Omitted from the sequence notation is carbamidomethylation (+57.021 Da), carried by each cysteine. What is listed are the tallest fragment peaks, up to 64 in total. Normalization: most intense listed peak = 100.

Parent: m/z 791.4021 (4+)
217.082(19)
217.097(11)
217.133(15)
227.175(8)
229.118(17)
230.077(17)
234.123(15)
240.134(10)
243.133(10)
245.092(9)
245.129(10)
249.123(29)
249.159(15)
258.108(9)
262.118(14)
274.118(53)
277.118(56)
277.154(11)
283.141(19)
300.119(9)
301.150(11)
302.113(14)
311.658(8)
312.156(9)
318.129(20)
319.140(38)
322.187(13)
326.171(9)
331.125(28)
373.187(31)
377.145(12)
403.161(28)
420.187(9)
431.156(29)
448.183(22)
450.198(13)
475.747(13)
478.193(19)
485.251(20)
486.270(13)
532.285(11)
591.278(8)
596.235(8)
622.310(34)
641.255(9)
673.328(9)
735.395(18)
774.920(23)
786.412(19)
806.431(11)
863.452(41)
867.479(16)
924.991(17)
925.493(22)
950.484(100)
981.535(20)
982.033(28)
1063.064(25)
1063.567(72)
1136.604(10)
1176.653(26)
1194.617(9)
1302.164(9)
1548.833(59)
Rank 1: GNFEITDNFYLDGKPFQIISGAIHYFR
P(correct): 0.99
PTMs: none; Monoisotopic mass: 3161.5611 Da; Cleavages seen: 17 of 26; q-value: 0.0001; Precursor neutral mass: 3161.579 Da
Assignments: [(950.484, "y8"), (1063.567, "y9"), (1548.833, "y13"), (277.118, "int. FE"), (863.452, "y7"), (319.140, "b3"), (622.310, "y4"), (373.187, "int. PFQ"), (431.156, "b4-NH3"), (249.123, "int. FE-CO"), (982.033, "y17^2 M+1"), (331.125, "int. TDN"), (1176.653, "y10"), (1063.064, "y18^2"), (774.920, "y13^2"), (448.183, "b4"), (925.493, "y16^2 M+1"), (485.251, "y3"), (981.535, "y17^2"), (478.193, "int. TDNF"), (217.082, "int. TD"), (735.395, "y5"), (924.991, "y16^2"), (230.077, "int. DN"), (229.118, "int. LD"), (867.479, "y15^2"), (234.123, "int. NF-CO"), (217.133, "int. PF-CO"), (249.159, "int. YL-CO"), (302.113, "b3-NH3"), (262.118, "int. NF"), (322.187, "y2"), (475.747, "y8^2"), (486.270, "int. PFQI"), (377.145, "int. DNF"), (277.154, "int. YL"), (532.285, "y9^2"), (806.431, "y6"), (301.150, "int. DGK"), (1136.604, "y19^2"), (243.133, "int. EI"), (245.129, "int. PF"), (420.187, "a4"), (227.175, "int. II"), (311.658, "y4^2")]

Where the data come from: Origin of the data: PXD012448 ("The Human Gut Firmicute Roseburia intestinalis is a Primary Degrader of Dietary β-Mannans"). In terms of species, the sample is from Roseburia intestinalis L1-82. For digestion, trypsin was used. Instrument = Q Exactive; fragmentation = HCD.